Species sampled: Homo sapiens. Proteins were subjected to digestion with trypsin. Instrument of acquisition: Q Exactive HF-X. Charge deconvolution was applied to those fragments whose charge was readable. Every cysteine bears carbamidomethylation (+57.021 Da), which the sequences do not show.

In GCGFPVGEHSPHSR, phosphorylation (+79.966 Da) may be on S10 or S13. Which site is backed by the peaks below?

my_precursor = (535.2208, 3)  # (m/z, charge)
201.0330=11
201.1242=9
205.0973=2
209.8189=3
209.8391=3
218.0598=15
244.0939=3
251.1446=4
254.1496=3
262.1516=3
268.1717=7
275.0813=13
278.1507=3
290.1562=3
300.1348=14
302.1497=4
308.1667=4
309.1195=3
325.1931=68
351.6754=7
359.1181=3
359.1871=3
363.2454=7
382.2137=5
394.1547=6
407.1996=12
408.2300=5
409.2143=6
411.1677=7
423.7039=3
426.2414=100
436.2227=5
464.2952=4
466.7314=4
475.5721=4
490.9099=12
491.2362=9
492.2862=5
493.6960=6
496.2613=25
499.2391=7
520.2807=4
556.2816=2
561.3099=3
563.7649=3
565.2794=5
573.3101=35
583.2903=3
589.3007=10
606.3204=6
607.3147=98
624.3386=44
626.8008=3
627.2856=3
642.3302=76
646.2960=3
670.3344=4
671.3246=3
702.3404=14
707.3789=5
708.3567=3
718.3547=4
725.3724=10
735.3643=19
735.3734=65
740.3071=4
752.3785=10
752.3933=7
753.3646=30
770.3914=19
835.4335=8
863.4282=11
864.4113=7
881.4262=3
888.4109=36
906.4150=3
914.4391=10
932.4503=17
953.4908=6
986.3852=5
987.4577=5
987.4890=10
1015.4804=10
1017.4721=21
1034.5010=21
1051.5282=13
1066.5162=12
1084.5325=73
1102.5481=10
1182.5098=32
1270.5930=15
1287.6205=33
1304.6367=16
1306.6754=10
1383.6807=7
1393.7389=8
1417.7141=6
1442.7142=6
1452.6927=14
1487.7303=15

Compatible with y2 at 262.1516 and y4 at 496.2613: S10. Not compatible: S13. The modified residue is S10: GCGFPVGEHS(ph)PHSR.

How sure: near certain
Matched peaks: 218.0598: b2; 262.1516: y2; 275.0813: b3; 351.6754: y6-H3PO4²⁺; 493.6960: y8²⁺; 496.2613: y4; 565.2794: y5-H3PO4; 702.3404: y6-H3PO4; 888.4109: y8-H3PO4; 986.3852: y8; 1084.5325: y10-H3PO4; 1182.5098: y10